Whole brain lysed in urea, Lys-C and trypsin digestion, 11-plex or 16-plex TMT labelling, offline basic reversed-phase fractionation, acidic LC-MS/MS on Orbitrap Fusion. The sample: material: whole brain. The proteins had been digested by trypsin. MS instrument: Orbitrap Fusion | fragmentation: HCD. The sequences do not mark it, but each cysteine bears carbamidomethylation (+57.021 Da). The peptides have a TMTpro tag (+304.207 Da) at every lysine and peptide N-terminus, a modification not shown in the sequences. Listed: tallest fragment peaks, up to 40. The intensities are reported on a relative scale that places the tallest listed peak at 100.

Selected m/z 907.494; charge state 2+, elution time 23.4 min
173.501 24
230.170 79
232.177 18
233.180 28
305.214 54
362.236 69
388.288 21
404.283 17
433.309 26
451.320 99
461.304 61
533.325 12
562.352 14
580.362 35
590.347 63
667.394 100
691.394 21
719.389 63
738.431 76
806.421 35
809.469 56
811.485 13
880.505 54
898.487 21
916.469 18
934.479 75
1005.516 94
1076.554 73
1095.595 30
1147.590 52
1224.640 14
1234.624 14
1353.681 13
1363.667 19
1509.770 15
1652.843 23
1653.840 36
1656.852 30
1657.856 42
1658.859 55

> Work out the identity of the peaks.
y3	667.394
y1	451.320
b7	1005.516
y4	738.431
b6	934.479
b8	1076.554
b1	362.236
b4	719.389
b3	590.347
b2	461.304
y5	809.469
intact tag	305.214
y6	880.505
b9	1147.590
b5	806.421
y2	580.362
y8	1095.595
a2	433.309
precursor-H2O++	898.487
a4	691.394
b11	1363.667
b6-H2O	916.469
a3	562.352
y9	1224.640
b10	1234.624
y10	1353.681

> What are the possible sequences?
GVEESQAAASEK
Chance of being right: 99%
Alternative assignments: none in contention

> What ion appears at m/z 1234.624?
The ion at m/z 1234.624 is b10, corresponding to the first 10 residues (GVEESQAAAS), charge 1+.

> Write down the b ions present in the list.
b1, b2, b3, b4, b5, b6, b7, b8, b9, b10 and b11.

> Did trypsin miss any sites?
None.